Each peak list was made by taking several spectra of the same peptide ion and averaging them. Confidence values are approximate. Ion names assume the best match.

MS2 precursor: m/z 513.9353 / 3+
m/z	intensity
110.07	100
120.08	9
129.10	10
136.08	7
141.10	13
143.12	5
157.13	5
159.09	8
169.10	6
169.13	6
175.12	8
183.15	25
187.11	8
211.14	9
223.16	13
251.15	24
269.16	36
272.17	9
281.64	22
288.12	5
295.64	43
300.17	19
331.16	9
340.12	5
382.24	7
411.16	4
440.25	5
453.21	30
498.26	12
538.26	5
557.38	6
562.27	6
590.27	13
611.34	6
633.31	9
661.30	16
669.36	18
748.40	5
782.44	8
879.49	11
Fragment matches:
mz,ion
110.07,imm(H)
141.10,int(AP-CO)
169.10,int(AP)
183.15,int(PL-CO)
211.14,int(PL)
223.16,a(2)+
251.15,b(2)+
269.16,y(2)+
288.12,int(SAE)
295.64,b(5)++
331.16,b(6)++
340.12,int(SDH)
382.24,y(3)+
411.16,int(SDHA)
440.25,y(8)++
453.21,b(4)+
498.26,int(PLSAE)
562.27,a(5)+
590.27,b(5)+
611.34,int(PLSAEI)
633.31,a(6)+
661.30,b(6)+
669.36,y(6)+
782.44,y(7)+
879.49,y(8)+
Likeliest peptide: HLSDHAPLSAEIHL
Probability: 99%
PTMs: none
Molecular formula: C68H106N20O21
Cleavages seen: 8 of 13
From protein: Uncharacterized protein YbhP (ybhP, P0AAW1)
Taxon: Escherichia coli

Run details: The material is from Escherichia coli. Fragmented by HCD.